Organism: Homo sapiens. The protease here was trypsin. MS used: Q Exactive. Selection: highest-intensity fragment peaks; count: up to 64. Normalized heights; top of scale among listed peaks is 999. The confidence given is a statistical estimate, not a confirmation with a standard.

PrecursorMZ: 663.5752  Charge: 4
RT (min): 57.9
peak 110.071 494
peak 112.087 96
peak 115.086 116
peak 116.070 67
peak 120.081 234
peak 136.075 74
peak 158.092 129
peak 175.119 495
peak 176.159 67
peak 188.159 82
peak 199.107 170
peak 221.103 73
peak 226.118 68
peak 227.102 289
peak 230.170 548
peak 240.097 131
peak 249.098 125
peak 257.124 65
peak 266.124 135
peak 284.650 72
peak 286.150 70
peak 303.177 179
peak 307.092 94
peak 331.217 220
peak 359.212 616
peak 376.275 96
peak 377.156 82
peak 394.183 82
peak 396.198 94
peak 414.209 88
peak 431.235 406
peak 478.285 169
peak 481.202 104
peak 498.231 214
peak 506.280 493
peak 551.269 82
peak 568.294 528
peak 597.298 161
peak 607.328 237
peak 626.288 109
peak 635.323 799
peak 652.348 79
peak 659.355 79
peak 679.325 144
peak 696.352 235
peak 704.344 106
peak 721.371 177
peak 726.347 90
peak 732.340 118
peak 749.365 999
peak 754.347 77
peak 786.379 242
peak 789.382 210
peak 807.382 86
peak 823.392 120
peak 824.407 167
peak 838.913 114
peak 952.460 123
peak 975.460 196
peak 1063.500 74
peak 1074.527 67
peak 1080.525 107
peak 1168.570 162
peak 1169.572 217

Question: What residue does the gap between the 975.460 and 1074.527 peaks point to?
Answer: Gap of 99.067 observed, consistent with residue mass 99.068 for valine (V).

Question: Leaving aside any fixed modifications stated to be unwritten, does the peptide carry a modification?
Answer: Yes, the peptide carries a TMT 6/10/11-plex tag on the N-terminus.

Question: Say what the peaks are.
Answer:
m/z 175.119: y1
m/z 303.177: y2
m/z 431.235: y3
m/z 568.294: y4
m/z 284.650: y4(2+)
m/z 696.352: y5
m/z 824.407: y6
m/z 952.460: y7
m/z 1080.525: y8
m/z 789.382: y12(2+)
m/z 838.913: y13(2+)
m/z 359.212: b1
m/z 506.280: b2
m/z 635.323: b3
m/z 749.365: b4
m/z 975.460: b6
m/z 1074.527: b7
m/z 786.379: b11(2+)
m/z 158.092: y1-NH3
m/z 286.150: y2-NH3
m/z 414.209: y3-NH3
m/z 551.269: y4-NH3
m/z 679.325: y5-NH3
m/z 807.382: y6-NH3
m/z 1063.500: y8-NH3
m/z 732.340: b4-NH3
m/z 331.217: a1
m/z 478.285: a2
m/z 607.328: a3
m/z 721.371: a4
m/z 199.107: int(PE-CO)
m/z 227.102: int(PE)
m/z 257.124: int(QQ)
m/z 266.124: int(QH)
m/z 394.183: int(QQH)
m/z 498.231: int(PRED)
m/z 626.288: int(PREDQ)
m/z 754.347: int(PREDQQ)
m/z 110.071: imm. H
m/z 112.087: imm. R-NH3
m/z 120.081: imm. F
m/z 230.170: whole tag

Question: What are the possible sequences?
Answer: {"[TMT6plex]-EFENPEVPREDQQQQHQQR": "99%"}